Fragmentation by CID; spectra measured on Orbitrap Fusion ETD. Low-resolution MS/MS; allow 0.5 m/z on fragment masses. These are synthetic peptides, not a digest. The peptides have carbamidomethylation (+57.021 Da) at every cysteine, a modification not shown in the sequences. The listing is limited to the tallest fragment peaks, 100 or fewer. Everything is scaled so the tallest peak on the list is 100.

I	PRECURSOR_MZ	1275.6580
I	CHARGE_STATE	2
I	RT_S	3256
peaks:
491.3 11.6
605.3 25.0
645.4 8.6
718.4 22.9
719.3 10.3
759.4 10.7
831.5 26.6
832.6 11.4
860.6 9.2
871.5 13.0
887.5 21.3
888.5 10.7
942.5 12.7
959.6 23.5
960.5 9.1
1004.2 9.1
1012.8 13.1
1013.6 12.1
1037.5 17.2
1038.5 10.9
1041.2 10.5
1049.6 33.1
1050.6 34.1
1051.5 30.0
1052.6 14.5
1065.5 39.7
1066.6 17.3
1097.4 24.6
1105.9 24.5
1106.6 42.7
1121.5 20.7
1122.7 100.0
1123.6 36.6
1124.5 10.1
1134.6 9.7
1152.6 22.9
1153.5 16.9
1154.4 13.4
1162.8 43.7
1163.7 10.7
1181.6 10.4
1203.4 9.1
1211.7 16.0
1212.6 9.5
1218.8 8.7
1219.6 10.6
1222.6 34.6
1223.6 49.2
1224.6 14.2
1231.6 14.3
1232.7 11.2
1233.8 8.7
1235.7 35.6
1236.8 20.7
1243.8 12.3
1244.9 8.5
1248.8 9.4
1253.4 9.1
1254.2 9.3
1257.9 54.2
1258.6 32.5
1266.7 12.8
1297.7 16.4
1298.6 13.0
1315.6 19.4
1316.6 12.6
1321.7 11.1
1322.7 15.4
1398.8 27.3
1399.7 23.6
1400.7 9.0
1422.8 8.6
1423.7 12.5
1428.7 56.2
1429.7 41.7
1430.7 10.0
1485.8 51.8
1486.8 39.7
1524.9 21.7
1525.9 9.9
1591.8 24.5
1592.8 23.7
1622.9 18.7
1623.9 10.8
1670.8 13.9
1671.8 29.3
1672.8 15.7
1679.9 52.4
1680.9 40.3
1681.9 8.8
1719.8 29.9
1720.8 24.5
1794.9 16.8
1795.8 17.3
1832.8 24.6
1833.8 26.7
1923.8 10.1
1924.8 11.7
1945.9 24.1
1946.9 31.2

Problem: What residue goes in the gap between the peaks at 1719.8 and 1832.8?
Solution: Spacing 113.0 -> leucine or isoleucine (L/I), residue mass 113.1.

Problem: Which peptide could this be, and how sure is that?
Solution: ILIWTEDGHSYIYQLLNSGLSK [fairly high]

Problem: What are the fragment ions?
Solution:
mz,ion
491.3,y(5)
605.3,y(6)
718.4,y(7)
719.3,y(7) M+1
831.5,y(8)
832.6,y(8) M+1
871.5,b(7)
942.5,y(9)-NH3
959.6,y(9)
960.5,y(9) M+1
1037.5,a(9)
1065.5,b(9)
1066.6,b(9) M+1
1122.7,y(10)
1123.6,y(10) M+1
1134.6,b(10)-H2O
1152.6,b(10)
1153.5,b(10) M+1
1162.8,y(20) 2+
1235.7,y(11)
1236.8,y(11) M+1
1266.7,p-H2O 2+
1297.7,b(11)-H2O
1298.6,b(11)-H2O M+1
1315.6,b(11)
1316.6,b(11) M+1
1398.8,y(12)
1399.7,y(12) M+1
1428.7,b(12)
1429.7,b(12) M+1
1485.8,y(13)
1486.8,y(13) M+1
1591.8,b(13)
1592.8,b(13) M+1
1622.9,y(14)
1623.9,y(14) M+1
1679.9,y(15)
1680.9,y(15) M+1
1719.8,b(14)
1720.8,b(14) M+1
1794.9,y(16)
1795.8,y(16) M+1
1832.8,b(15)
1833.8,b(15) M+1
1923.8,y(17)
1924.8,y(17) M+1
1945.9,b(16)
1946.9,b(16) M+1

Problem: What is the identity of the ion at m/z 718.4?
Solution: The m/z 718.4 peak is y(7), meaning the last 7 residues (LNSGLSK), charge 1+.